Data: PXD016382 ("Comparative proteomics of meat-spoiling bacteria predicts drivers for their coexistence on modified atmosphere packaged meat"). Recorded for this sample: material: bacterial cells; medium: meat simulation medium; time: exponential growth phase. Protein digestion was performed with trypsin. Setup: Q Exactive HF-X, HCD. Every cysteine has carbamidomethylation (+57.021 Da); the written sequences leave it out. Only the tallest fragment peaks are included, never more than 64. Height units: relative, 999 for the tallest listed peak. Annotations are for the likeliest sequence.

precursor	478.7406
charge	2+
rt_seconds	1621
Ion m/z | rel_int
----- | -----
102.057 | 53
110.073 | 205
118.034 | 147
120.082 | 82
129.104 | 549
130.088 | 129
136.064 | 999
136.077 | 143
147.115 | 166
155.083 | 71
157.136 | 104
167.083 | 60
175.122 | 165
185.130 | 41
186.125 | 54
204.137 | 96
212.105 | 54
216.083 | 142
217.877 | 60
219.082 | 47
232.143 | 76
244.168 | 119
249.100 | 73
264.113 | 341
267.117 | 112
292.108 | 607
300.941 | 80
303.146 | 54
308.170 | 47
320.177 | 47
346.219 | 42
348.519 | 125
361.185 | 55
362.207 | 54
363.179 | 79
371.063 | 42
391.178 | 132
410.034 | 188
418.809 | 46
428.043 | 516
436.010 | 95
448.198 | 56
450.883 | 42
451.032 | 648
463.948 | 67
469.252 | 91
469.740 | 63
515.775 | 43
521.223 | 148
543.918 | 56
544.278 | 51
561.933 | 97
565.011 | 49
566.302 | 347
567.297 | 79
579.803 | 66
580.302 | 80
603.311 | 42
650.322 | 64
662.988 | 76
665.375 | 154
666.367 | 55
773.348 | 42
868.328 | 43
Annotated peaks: immonium H (110.073), immonium F (120.082), y1-18 (129.104), y1-17 (130.088), y1 (147.115), y2-18 (186.125), y2 (204.137), a3 (264.113), b3 (292.108), y4 (362.207), b4 (391.178), b5 (448.198), y6 (566.302), y7 (665.375)
Candidate: N(-17.03)GHVGFGTGK - 70%; or anything else - 30%
Neutral mass: 955.467 Da